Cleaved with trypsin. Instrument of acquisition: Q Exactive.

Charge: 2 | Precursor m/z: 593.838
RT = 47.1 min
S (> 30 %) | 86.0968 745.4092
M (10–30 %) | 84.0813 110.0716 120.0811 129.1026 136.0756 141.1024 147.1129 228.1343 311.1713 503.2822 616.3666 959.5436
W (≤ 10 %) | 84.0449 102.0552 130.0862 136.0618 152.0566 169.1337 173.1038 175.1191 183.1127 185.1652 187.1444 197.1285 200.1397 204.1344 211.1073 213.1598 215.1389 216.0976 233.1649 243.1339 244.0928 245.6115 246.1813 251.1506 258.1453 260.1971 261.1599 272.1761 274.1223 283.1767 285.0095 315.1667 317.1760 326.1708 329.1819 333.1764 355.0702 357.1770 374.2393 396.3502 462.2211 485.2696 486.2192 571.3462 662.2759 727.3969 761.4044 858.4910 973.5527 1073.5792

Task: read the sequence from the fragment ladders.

The precursor m/z of 593.838 at charge 2+ translates to a neutral mass of 1185.661 Da.

y series, C-terminal end first, starting from the mass of water plus a proton (19.018):
y1 147.1129: +128.0951 = K
y2 260.1971: +113.0842 = L/I
y3 374.2393: +114.0422 = N
y4 503.2822: +129.0429 = E
y5 616.3666: +113.0844 = L/I
y6 745.4092: +129.0426 = E
y7 858.4910: +113.0818 = L/I
y8 959.5436: +101.0526 = T
y9 1073.5792: +114.0356 = N
The gap from the last y ion to the whole peptide (MH+) is 113.09, which corresponds to L/I

We read the b series from the N-terminus, starting from a proton (1.007):
b2 228.1343: +227.1270 = possibly A + R, or L/I + N, or Q + V
b3 329.1819: +101.0476 = T

The match is the peptide INTIEIENLK. Its calculated mass is 1185.661 Da. Note that the steps do not separate L from I.

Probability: 0.99
Identified fragments: [(147.1129, "y1"), (260.1971, "y2"), (374.2393, "y3"), (503.2822, "y4"), (616.3666, "y5"), (745.4092, "y6"), (858.4910, "y7"), (959.5436, "y8"), (1073.5792, "y9"), (228.1343, "b2"), (329.1819, "b3"), (129.1026, "y1-H2O"), (130.0862, "y1-NH3"), (485.2696, "y4-H2O"), (727.3969, "y6-H2O"), (211.1073, "b2-NH3"), (311.1713, "b3-H2O"), (200.1397, "a2"), (187.1444, "internal-TI-CO"), (197.1285, "internal-TI-H2O"), (215.1389, "internal-TI"), (216.0976, "internal-NT"), (243.1339, "internal-IE"), (244.0928, "internal-EN"), (357.1770, "internal-IEN"), (486.2192, "internal-EIEN"), (84.0449, "imm E-H2O"), (84.0813, "imm K-NH3"), (86.0968, "imm L/I"), (102.0552, "imm E")]